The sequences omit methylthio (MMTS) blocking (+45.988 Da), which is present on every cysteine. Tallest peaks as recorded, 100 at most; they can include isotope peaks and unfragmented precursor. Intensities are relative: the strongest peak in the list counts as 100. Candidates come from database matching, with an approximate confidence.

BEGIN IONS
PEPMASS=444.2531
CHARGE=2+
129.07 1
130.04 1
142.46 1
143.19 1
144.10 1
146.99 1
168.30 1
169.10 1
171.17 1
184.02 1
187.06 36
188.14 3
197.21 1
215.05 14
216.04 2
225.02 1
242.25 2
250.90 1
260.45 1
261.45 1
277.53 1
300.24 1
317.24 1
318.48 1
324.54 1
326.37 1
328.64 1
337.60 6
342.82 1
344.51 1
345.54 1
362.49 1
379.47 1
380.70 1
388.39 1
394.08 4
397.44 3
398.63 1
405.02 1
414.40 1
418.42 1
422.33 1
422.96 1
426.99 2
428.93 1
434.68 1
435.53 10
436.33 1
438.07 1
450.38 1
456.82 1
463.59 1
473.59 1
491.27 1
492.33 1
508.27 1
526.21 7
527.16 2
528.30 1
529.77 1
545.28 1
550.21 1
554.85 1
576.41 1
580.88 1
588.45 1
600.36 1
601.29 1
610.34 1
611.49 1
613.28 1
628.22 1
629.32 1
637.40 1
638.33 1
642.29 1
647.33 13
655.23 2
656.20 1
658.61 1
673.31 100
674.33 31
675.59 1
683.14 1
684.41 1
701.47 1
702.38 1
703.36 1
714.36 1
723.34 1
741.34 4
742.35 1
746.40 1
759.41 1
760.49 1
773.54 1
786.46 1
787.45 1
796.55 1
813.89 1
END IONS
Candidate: TLFEHLK (prob. 99%)
PTMs: none
Error: +0.4 ppm
Matched intensity: 80%
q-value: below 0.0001
Species: Bemisia tabaci
Precursor neutral mass: 886.492 Da
Explained peaks: 526.21 (y4); 673.31 (y5); 337.60 (y5++); 394.08 (y6++); 215.05 (b2); 741.34 (b6); 187.06 (a2); 435.53 (parent-H2O++); 527.16 (y4 iso1); 674.33 (y5 iso1); 742.35 (b6 iso1)

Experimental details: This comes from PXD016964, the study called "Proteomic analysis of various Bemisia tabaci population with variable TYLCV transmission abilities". The analysed material came from Bemisia tabaci. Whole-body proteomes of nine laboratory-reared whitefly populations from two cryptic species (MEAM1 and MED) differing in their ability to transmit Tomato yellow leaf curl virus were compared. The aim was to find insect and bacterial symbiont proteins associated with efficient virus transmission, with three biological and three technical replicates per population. The sample: material: whole adult insects; medium: cotton seedlings. Enzymatic digestion was performed using trypsin. Instrument = LTQ Orbitrap Velos. Expect fragment mass errors of up to 0.5 m/z.